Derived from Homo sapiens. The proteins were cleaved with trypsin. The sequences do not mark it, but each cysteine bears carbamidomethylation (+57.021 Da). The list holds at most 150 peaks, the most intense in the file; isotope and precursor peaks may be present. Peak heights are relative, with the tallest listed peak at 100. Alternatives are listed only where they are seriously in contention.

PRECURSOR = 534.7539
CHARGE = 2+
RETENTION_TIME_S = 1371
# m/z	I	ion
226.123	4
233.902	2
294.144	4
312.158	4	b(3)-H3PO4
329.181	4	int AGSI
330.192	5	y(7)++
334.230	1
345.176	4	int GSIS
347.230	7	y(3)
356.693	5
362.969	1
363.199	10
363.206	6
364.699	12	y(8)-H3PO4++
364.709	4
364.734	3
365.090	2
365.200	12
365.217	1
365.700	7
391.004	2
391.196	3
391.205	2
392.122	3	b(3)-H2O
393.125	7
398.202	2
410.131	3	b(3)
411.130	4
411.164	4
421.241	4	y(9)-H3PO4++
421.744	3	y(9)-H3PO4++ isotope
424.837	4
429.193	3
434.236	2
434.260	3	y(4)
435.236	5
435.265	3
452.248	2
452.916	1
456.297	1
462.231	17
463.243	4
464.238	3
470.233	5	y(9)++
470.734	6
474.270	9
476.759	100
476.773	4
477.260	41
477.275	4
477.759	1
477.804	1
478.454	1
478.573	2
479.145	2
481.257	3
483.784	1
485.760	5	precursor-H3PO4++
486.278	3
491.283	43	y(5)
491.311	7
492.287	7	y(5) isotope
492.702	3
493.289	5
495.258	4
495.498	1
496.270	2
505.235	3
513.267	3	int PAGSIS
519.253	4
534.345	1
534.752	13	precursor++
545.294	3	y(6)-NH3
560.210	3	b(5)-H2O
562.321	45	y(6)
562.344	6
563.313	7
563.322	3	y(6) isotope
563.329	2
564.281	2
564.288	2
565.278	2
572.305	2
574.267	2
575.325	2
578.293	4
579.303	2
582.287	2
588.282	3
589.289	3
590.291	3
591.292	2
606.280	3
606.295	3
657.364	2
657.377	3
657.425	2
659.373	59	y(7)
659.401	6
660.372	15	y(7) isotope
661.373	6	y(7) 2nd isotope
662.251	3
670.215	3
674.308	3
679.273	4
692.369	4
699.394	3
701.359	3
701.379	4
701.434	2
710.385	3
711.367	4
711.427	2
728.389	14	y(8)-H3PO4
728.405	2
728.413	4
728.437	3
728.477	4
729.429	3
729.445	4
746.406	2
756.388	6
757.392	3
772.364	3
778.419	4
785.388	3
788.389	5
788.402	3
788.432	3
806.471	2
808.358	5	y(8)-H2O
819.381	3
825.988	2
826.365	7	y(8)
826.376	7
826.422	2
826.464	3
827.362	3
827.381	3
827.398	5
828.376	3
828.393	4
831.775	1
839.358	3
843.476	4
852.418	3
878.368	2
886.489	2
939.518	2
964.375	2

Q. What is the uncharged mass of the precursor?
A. First m/z − 1.00728, then × 2: 1067.493 Da.

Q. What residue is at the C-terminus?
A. Lysine, K.

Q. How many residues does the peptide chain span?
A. The peptide has 10 residues.

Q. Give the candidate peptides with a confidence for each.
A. ELS(ph)PAGSISK
Match probability: 99%